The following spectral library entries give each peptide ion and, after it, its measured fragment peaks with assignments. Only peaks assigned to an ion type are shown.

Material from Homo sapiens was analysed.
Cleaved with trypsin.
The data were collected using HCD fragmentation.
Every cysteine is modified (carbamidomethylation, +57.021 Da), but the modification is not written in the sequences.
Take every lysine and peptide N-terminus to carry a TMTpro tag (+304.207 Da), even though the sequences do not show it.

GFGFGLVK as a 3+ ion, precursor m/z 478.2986
120.081	86	imm F
143.117	11	GL-CO internal
171.112	2	GL internal
177.102	3	FG-CO internal
205.097	2	FG internal
262.118	1	GFG internal
275.698	3	y2++
305.215	8	tag ion
362.236	10	b1
451.320	100	y1
481.310	5	a2
509.304	15	b2
538.330	2	a3
550.388	54	y2
566.325	72	b3
663.472	3	y3
685.398	15	a4
713.392	25	b4
720.493	4	y4
742.420	4	a5
770.415	92	b5
855.503	8	a6
883.499	11	b6
Confidence: 0.99

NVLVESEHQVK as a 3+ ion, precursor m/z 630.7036
110.071	100	imm H
229.118	3	VE internal
249.098	5	EH-H2O internal
266.125	9	HQ internal
267.109	4	EH internal
305.215	8	tag ion
354.141	3	SEH internal
408.258	10	y4++
419.259	15	b1
451.321	44	y1
482.199	3	SEHQ internal
490.332	6	a2
518.327	35	b2
550.389	44	y2
603.416	7	a3
606.832	11	b8++
660.442	5	y3-H2O
661.423	12	y3-NH3
670.860	13	b9++
678.448	27	y3
720.394	3	b10++
730.479	27	b4
815.506	11	y4
859.523	20	b5
928.545	6	b6-H2O
946.553	13	b6
1031.582	5	y6
1047.600	6	a7
1057.587	12	b7-H2O
1075.596	29	b7
1160.623	5	y7
1212.652	3	b8
1259.689	3	y8
Confidence: 0.99

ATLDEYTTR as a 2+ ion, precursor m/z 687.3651
112.087	6	imm R-NH3
136.075	27	imm Y
158.092	10	y1-NH3
175.119	42	y1
203.102	6	TT internal
245.078	5	DE internal
247.108	3	YT-H2O internal
259.140	14	y2-NH3
265.118	3	YT internal
276.166	8	y2
305.215	4	tag ion
330.166	5	TLD internal
348.258	5	a1
360.188	8	y3-NH3
376.252	16	b1
377.214	6	y3
477.300	11	b2
523.249	3	y4-NH3
540.276	33	y4
590.383	8	b3
651.307	10	y5-H2O
669.318	100	y5
705.411	37	b4
767.318	4	y6-NH3
784.346	9	y6
806.457	5	a5
834.453	38	b5
897.430	8	y7
969.520	6	a6
997.516	10	b6
998.477	14	y8
1080.547	3	b7-H2O
Confidence: 0.99

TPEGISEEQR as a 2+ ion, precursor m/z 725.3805
112.087	4	imm R-NH3
158.092	11	y1-NH3
175.119	39	y1
217.082	5	SE internal
227.103	7	PE internal
284.124	12	PEG internal
286.151	13	y2-NH3
303.177	65	y2
305.215	13	tag ion
346.125	4	SEE internal
378.268	19	a1
397.208	8	PEGI internal
406.263	64	b1
432.220	21	y3
561.262	5	y4
632.359	13	b3
648.294	10	y5
689.380	21	b4
716.374	8	precursor-H2O++
774.471	7	a5
802.463	14	b5
818.398	56	y7
889.494	6	b6
947.434	6	y8
1018.537	8	b7
1026.482	7	y9-H2O
1027.467	15	y9-NH3
1044.493	100	y9
1147.581	10	b8
Confidence: 0.99